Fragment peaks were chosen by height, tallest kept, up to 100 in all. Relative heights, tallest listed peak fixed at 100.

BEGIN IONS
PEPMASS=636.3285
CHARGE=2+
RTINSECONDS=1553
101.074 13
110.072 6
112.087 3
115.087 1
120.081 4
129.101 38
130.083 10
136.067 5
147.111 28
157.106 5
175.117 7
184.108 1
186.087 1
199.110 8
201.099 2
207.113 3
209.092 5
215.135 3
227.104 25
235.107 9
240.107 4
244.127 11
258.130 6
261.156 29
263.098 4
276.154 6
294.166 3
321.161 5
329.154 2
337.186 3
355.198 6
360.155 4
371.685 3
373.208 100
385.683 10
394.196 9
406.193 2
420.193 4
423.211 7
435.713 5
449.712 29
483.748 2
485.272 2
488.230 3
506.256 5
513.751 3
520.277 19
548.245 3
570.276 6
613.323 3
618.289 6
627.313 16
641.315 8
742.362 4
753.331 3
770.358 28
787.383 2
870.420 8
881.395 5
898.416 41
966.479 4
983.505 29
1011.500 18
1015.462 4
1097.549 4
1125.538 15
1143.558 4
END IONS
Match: RHEFAEQINK
Chance of being right: 99%
Also possible: none
Elemental formula: C55H86N18O17 | Theoretical neutral mass: 1270.6418 Da | Precursor error: +0.5 ppm | Matched intensity: 53% | Backbone bonds with an ion: 8 of 9 | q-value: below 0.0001 | Protein match: Pinin (PNN, E1C2F2) | Position in protein: 271-280 | Taxon: Gallus gallus | Observed mass: 1270.642 Da | Residues the ladder does not order: R1-H2
Peaks accounted for: 110.072 [Imm-H] | 112.087 [Imm-R-NH3] | 120.081 [Imm-F] | 129.101 [y(1)-H2O] | 147.111 [y(1)] | 244.127 [y(2)-NH3] | 261.156 [y(2)] | 276.154 [b(2)-H2O] | 294.166 [b(2)] | 321.161 [b(5)++] | 385.683 [b(6)++] | 423.211 [b(3)] | 449.712 [b(7)++] | 485.272 [y(4)-NH3] | 506.256 [b(8)++] | 570.276 [b(4)] | 613.323 [a(5)] | 641.315 [b(5)] | 742.362 [a(6)] | 753.331 [b(6)-NH3] | 770.358 [b(6)] | 870.420 [a(7)] | 881.395 [b(7)-NH3] | 898.416 [b(7)] | 983.505 [a(8)] | 1011.500 [b(8)] | 1097.549 [a(9)] | 1125.538 [b(9)]

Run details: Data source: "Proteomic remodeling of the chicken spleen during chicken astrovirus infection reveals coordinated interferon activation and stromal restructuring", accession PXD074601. The analysed material came from Gallus gallus. Sample conditions: strain: specific-pathogen-free White Leghorn; material: spleen; time: 4 days post-infection. Cleaved with trypsin. Spectra were acquired on Q Exactive.